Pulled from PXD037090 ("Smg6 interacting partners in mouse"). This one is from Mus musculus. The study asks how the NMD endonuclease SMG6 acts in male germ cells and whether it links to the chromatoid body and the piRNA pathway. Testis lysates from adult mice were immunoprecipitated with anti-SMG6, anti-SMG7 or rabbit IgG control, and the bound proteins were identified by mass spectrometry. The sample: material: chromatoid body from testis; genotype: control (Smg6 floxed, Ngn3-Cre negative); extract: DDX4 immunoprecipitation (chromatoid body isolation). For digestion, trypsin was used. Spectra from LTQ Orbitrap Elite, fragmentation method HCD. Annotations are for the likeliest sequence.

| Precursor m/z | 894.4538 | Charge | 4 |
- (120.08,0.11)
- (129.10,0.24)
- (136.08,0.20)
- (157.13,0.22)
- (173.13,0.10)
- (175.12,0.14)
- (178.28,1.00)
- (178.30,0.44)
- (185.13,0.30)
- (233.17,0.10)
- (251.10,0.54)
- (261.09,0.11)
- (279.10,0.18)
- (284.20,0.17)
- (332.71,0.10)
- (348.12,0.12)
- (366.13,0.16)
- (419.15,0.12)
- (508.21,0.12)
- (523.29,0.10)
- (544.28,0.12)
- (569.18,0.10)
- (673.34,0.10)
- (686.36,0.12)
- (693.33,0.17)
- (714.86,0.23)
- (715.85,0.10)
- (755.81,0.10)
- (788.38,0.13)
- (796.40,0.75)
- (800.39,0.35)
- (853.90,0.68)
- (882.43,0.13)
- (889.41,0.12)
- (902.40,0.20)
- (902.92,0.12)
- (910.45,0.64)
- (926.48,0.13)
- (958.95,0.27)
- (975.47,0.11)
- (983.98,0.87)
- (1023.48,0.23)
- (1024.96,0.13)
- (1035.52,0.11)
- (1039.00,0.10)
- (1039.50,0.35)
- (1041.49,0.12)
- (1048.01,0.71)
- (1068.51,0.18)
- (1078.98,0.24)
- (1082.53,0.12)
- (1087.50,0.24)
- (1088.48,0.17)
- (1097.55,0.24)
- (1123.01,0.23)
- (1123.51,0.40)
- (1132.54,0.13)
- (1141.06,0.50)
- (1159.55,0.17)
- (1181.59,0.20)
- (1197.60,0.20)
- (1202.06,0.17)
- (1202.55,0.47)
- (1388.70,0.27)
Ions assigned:
175.12,y1
714.86,y13^2
796.40,y14^2
853.90,y15^2
910.45,y16^2
983.98,y17^2
1048.01,y18^2
1097.55,y19^2
1141.06,y20^2
1197.60,y21^2
185.13,b2
284.20,b3
544.28,b5
800.39,b7
1068.51,b10
1181.59,b11
975.47,y17-17^2
1039.00,y18-18^2
1039.50,y18-17^2
1132.54,y20-17^2
157.13,a2
251.10,int DY-28
261.09,int ME
279.10,int DY
120.08,imm F
136.08,imm Y
Interpretation: ALVMEQQPNGLLSVQFIDYGNMSVVHTNRTGR [very high, 99%]
Mods: none
Precursor error: +1.1 ppm
Bonds covered: 15 of 31
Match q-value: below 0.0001